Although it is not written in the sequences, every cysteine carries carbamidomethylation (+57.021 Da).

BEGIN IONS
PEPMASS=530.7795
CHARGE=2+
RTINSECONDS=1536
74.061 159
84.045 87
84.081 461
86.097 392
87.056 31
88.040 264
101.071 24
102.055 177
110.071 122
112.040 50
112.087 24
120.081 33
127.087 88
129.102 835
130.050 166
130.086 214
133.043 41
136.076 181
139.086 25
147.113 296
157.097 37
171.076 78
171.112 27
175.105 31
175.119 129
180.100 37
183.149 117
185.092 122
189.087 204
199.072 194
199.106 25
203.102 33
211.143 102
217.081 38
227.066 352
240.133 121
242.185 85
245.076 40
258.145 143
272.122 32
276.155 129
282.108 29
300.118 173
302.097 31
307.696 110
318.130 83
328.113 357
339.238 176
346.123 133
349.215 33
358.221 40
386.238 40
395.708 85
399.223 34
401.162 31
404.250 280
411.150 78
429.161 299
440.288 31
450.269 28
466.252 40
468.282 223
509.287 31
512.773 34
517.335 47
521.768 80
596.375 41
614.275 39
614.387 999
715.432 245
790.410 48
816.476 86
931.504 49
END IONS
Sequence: (+42.01)-SDTTPLKEK (almost certain)
Precursor error: -0.3 ppm
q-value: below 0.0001
Protein match: Major facilitator superfamily (MFS) profile domain-containing protein (DPMN_078907, A0A9D3YTF6)
Residues: 2-10
Protein's organism: Dreissena polymorpha
Residues the ladder does not order: none
Fragment ions: imm(T) = 74.061 | imm(E-H2O) = 84.045 | imm(K-NH3) = 84.081 | imm(L/I) = 86.097 | imm(D) = 88.040 | a1 = 102.055 | y1-H2O = 129.102 | b1 = 130.050 | y1-NH3 = 130.086 | y1 = 147.113 | internal TP-CO = 171.112 | internal PL-CO = 183.149 | internal TT-H2O = 185.092 | internal TP = 199.106 | internal TT = 203.102 | internal PL = 211.143 | a2 = 217.081 | b2-H2O = 227.066 | internal LK = 242.185 | b2 = 245.076 | y2-H2O = 258.145 | y2 = 276.155 | y5(2+) = 307.696 | a3 = 318.130 | b3-H2O = 328.113 | internal PLK = 339.238 | b3 = 346.123 | y6-H2O(2+) = 349.215 | y6(2+) = 358.221 | y3-H2O = 386.238 | y3 = 404.250 | b4-H2O = 429.161 | internal TPLK = 440.288 | y8(2+) = 466.252 | internal PLKE = 468.282 | y4 = 517.335 | precursor-H2O(2+) = 521.768 | y5-H2O = 596.375 | y5 = 614.387 | y6 = 715.432 | y7 = 816.476 | y8 = 931.504

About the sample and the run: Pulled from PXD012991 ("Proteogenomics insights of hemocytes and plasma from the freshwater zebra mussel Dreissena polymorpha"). Sampled organism(s): Dreissena polymorpha. Digest: trypsin. Tandem mass spectra were obtained on Q Exactive.